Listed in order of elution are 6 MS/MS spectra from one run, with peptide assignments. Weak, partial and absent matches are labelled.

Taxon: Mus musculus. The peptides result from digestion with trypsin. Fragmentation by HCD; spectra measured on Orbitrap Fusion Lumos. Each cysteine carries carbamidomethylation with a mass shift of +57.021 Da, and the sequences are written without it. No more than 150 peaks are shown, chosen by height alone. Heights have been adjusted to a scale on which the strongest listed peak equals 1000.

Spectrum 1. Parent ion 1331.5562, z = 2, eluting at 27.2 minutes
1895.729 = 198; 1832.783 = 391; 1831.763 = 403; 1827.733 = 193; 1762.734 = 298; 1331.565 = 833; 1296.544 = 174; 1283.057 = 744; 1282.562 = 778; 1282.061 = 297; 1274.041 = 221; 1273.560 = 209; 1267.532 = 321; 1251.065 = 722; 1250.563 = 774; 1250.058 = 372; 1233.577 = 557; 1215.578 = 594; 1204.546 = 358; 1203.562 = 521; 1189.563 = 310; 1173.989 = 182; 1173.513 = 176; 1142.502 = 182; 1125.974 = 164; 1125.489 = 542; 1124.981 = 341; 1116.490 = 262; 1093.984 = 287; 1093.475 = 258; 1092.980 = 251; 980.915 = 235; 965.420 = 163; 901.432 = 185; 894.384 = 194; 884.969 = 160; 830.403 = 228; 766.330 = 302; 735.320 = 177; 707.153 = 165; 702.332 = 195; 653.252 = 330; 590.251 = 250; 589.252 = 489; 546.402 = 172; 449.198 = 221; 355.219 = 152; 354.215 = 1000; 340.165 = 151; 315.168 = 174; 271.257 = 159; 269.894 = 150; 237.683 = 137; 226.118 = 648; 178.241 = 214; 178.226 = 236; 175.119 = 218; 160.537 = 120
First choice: SLNPQKS(+79.97)GEEEDSGSAAQLGM(+15.99)CNR as its M+1 isotope (80%); or none of these (20%)
Explained peaks: 175.119 [y1] | 315.168 [b3] | 449.198 [y3] | 589.252 [y5-CH4SO] | 590.251 [y5-CH4SO iso1] | 653.252 [y5] | 702.332 [y6-CH4SO] | 766.330 [y6] | 894.384 [y7] | 901.432 [y8-CH4SO] | 965.420 [y8] | 1124.981 [y21-H3PO4(2+)] | 1125.489 [y21-H3PO4(2+) iso1] | 1173.989 [y21(2+)] | 1267.532 [y12] | 1282.061 [parent-H3PO4(2+)] | 1282.562 [parent-H3PO4(2+) iso1] | 1283.057 [parent-H3PO4(2+) iso2] | 1296.544 [b12-H3PO4] | 1762.734 [y17-CH4SO] | 1895.729 [b18]

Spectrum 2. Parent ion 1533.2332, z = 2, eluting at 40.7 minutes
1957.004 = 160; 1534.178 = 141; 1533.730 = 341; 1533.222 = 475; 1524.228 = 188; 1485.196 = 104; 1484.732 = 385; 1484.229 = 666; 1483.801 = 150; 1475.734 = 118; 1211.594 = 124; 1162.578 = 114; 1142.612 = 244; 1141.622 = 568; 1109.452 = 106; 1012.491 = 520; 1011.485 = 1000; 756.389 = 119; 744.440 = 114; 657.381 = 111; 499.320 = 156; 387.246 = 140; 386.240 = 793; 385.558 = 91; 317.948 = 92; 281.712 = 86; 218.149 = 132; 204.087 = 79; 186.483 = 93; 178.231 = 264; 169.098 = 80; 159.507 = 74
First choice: SATPATDGRAT(+79.97)PATEESTVPATQSSALPAAK as its M+1 isotope (20%); or S(+79.97)ATPATDGRATPATEESTVPATQSSALPAAK as its M+1 isotope (20%); or SAT(+79.97)PATDGRATPATEESTVPATQSSALPAAK as its M+1 isotope (15%); or none of these (45%)
These differ only in where the modification sits.
Explained peaks under the best match: 169.098 [internal PA] | 218.149 [y2] | 386.240 [y4] | 387.246 [y4 iso1] | 499.320 [y5] | 657.381 [y7] | 744.440 [y8] | 1011.485 [b11-H3PO4] | 1012.491 [b11-H3PO4 iso1] | 1109.452 [b11] | 1141.622 [y12] | 1524.228 [parent-NH3(2+)]

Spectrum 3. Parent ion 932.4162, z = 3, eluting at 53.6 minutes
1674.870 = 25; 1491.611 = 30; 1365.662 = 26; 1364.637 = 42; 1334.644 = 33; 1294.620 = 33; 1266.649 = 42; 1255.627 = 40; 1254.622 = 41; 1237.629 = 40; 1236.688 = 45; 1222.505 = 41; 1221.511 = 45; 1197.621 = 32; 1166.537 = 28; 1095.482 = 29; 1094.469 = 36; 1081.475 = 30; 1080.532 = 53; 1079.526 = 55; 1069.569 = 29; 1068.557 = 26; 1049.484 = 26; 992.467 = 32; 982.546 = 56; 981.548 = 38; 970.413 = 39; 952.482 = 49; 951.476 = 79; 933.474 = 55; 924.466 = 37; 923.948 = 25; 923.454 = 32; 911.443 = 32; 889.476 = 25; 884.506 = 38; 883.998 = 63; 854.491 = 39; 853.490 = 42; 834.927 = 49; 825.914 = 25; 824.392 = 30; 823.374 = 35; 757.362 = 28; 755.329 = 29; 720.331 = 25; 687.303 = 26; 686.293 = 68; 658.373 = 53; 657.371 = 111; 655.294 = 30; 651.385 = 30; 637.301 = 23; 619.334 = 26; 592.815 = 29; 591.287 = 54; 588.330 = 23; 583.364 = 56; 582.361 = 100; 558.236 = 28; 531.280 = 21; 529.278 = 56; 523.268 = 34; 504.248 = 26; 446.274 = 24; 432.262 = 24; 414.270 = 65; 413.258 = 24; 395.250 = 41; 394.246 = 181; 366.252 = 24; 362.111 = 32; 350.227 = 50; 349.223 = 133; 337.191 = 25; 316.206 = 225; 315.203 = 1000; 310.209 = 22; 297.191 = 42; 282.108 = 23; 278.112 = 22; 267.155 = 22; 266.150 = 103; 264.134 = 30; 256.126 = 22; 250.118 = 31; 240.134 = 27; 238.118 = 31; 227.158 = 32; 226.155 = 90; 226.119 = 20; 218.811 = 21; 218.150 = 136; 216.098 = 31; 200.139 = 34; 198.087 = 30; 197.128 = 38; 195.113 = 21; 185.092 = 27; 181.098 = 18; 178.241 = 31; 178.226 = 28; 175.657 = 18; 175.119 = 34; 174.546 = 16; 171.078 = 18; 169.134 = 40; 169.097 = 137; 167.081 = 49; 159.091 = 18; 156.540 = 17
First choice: KPPAPPS(+79.97)PVQSQS(+79.97)PSTNWS(+79.97)PAVPAK (75%); or KPPAPPS(+79.97)PVQSQSPS(+79.97)TNWS(+79.97)PAVPAK (10%); or KPPAPPS(+79.97)PVQSQSPST(+79.97)NWS(+79.97)PAVPAK (5%)
These differ only in where the modification sits.
Explained peaks under the best match: 159.091 [Imm-W] | 167.081 [internal PS-H2O] | 169.097 [internal PA] | 169.134 [internal PV-CO] | 185.092 [internal PS] | 195.113 [internal PP] | 197.128 [internal PV] | 198.087 [internal QS-H2O] | 200.139 [y2-H2O] | 216.098 [internal QS] | 218.150 [y2] | 226.155 [b2] | 227.158 [b2 iso1] | 266.150 [internal PPA] | 267.155 [internal PPA iso1] | 297.191 [y3-H2O] | 315.203 [y3] | 316.206 [y3 iso1] | 362.111 [internal PPS(+79.97)] | 366.252 [a4] | 394.246 [b4] | 395.250 [b4 iso1] | 414.270 [y4] | 558.236 [internal PPS(+79.97)PV] | 582.361 [y6] | 583.364 [y6 iso1] | 651.385 [y7-H3PO4] | 657.371 [b7-H3PO4] | 658.373 [b7-H3PO4 iso1] | 686.293 [internal PPS(+79.97)PVQ] | 853.490 [b9-H3PO4] | 854.491 [b9-H3PO4 iso1] | 951.476 [b9] | 952.482 [b9 iso1] | 981.548 [b10-H3PO4] | 1049.484 [y9] | 1079.526 [b10] | 1080.532 [b10 iso1] | 1294.620 [b12]

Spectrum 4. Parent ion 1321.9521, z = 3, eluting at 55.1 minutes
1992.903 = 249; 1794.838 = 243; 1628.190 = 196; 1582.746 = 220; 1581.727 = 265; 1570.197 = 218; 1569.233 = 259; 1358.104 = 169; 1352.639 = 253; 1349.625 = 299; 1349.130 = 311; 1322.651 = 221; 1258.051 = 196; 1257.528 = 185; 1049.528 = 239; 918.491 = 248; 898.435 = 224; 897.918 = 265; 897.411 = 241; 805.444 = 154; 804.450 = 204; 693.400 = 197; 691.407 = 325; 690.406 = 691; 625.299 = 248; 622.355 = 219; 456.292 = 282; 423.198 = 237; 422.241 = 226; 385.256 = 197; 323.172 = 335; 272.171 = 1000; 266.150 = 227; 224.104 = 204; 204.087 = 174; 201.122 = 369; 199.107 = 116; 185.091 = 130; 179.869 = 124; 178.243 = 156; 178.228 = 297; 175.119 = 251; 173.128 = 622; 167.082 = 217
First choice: TVVGPSVAPGNTAPSPSSPTS(+79.97)PTPDGTASSEMNNPHAIPR as its M+1 isotope (25%); or TVVGPSVAPGNTAPSPSS(+79.97)PTSPTPDGTASSEMNNPHAIPR as its M+1 isotope (20%); or TVVGPSVAPGNTAPS(+79.97)PSSPTSPTPDGTASSEMNNPHAIPR as its M+1 isotope (15%); or TVVGPSVAPGNTAPSPSSPTSPT(+79.97)PDGTASSEMNNPHAIPR as its M+1 isotope (10%); or none of these (30%)
These differ only in where the modification sits.
Explained peaks under the best match: 167.082 [internal PS-H2O] | 173.128 [a2] | 175.119 [y1] | 185.091 [internal PS] | 199.107 [internal PT] | 201.122 [b2] | 272.171 [y2] | 385.256 [y3] | 456.292 [y4] | 622.355 [b7-H2O] | 690.406 [y6] | 691.407 [y6 iso1] | 693.400 [b8-H2O] | 804.450 [y7] | 897.411 [y17(2+)] | 897.918 [y17(2+) iso1] | 918.491 [y8] | 1049.528 [y9] | 1257.528 [y24-NH3(2+)] | 1352.639 [y12] | 1358.104 [y26(2+)] | 1581.727 [y15]

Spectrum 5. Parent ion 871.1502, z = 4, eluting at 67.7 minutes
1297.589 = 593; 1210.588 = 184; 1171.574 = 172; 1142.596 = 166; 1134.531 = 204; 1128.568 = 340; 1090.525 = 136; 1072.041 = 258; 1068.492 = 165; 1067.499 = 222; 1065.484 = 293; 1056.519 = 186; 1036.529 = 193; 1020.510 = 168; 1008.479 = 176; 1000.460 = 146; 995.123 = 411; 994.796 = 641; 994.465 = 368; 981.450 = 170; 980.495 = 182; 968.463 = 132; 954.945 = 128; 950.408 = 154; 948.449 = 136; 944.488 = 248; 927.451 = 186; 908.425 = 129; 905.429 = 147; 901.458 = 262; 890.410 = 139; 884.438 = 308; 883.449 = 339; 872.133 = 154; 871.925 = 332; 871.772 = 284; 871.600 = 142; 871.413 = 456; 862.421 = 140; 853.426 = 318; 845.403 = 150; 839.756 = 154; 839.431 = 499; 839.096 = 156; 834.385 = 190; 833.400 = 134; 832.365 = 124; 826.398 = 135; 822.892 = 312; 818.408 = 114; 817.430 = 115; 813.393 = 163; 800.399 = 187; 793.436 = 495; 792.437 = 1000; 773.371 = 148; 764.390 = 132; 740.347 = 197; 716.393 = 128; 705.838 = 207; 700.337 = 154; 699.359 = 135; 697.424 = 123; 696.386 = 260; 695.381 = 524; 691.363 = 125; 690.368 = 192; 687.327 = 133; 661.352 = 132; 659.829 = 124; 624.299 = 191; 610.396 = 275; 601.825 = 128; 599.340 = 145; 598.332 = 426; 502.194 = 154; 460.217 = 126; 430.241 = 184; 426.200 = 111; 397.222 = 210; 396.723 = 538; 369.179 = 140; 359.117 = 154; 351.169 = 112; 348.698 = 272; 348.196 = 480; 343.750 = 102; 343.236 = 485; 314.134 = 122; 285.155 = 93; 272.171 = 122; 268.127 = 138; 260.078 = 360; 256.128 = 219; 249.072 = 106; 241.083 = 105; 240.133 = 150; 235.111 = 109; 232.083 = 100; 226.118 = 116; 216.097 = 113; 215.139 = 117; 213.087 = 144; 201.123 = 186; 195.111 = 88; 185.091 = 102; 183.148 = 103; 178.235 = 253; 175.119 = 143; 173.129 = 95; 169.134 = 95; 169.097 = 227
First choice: KGTTPSDLTPDDS(+79.97)PLQSFPAS(+79.97)PTSTPPPAPASR as its M+1 isotope (30%); or KGTTPSDLTPDDS(+79.97)PLQS(+79.97)FPASPTSTPPPAPASR as its M+1 isotope (20%); or KGTTPSDLTPDDS(+79.97)PLQSFPASPTST(+79.97)PPPAPASR as its M+1 isotope (10%); or KGTTPSDLTPDDS(+79.97)PLQSFPASPT(+79.97)STPPPAPASR as its M+1 isotope (10%); or none of these (30%)
These differ only in where the modification sits.
Explained peaks under the best match: 169.097 [b2-NH3] | 175.119 [y1] | 240.133 [internal APA] | 256.128 [internal PAS] | 314.134 [internal TPD] | 348.196 [y7(2+)] | 348.698 [y7(2+) iso1] | 396.723 [y8(2+)] | 397.222 [y8(2+) iso1] | 430.241 [y4] | 460.217 [internal QSFP] | 598.332 [y6] | 599.340 [y6 iso1] | 687.327 [b7] | 695.381 [y7] | 696.386 [y7 iso1] | 792.437 [y8] | 793.436 [y8 iso1] | 818.408 [b16-H3PO4(2+)] | 883.449 [b9-H2O] | 884.438 [b9-NH3] | 901.458 [b9] | 980.495 [b10-H2O] | 1297.589 [b13-H3PO4]

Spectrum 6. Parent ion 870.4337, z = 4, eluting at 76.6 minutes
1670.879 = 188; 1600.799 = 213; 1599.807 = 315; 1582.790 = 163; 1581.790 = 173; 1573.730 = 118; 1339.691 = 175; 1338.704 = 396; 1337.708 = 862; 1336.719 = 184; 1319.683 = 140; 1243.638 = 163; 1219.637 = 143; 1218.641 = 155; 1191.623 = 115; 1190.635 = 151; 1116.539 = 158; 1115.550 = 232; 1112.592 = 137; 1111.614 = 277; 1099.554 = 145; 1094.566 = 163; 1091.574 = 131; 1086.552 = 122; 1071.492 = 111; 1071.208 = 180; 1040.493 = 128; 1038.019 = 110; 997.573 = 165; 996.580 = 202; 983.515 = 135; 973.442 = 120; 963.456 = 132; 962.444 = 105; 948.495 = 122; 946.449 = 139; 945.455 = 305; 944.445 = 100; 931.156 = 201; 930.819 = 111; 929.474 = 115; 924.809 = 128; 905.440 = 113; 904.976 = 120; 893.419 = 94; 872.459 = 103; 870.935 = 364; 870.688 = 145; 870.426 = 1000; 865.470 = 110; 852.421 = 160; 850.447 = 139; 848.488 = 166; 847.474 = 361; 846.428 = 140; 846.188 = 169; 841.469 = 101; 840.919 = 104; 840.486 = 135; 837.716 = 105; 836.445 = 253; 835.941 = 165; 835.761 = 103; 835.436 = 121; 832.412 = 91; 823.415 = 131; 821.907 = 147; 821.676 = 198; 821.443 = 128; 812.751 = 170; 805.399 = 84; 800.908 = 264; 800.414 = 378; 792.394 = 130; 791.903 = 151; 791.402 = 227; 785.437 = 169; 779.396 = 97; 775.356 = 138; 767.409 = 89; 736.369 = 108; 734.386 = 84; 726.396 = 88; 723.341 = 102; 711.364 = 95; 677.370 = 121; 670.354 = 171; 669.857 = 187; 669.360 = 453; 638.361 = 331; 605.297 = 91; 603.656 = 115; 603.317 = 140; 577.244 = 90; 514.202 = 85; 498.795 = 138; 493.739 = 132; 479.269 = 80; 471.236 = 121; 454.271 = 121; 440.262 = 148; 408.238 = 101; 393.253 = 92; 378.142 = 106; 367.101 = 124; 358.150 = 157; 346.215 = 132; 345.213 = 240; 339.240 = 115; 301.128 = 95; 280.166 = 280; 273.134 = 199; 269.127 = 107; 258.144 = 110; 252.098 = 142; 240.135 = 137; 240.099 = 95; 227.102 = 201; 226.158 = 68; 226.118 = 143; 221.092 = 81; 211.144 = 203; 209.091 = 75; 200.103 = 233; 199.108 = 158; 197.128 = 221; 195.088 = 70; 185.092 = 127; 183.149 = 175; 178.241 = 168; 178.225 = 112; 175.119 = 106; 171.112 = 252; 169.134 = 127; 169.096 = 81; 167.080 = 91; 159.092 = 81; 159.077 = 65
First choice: VASLS(+79.97)PARTPPAS(+79.97)LYHGYLPEN(+0.98)GVLRPEPTK (70%); or none of these (30%)
Explained peaks: 171.112 [b2] | 240.135 [b3-H2O] | 258.144 [b3] | 345.213 [y3] | 358.150 [internal YHG] | 378.142 [internal LS(+79.97)P] | 471.236 [internal LYHG] | 498.795 [y9(2+)] | 603.317 [y16(3+)] | 603.656 [y16(3+) iso1] | 669.360 [y12(2+)] | 669.857 [y12(2+) iso1] | 670.354 [y12(2+) iso2] | 835.941 [y15(2+)] | 836.445 [y15(2+) iso1] | 840.486 [y7] | 870.426 [parent(4+)] | 945.455 [b9-H2O] | 946.449 [b9-H2O iso1] | 963.456 [b9] | 996.580 [y9] | 1071.492 [b19(2+)] | 1094.566 [y10-NH3] | 1111.614 [y10] | 1112.592 [y20-H3PO4(2+)] | 1319.683 [y12-H2O] | 1337.708 [y12] | 1338.704 [y12 iso1] | 1670.879 [y15]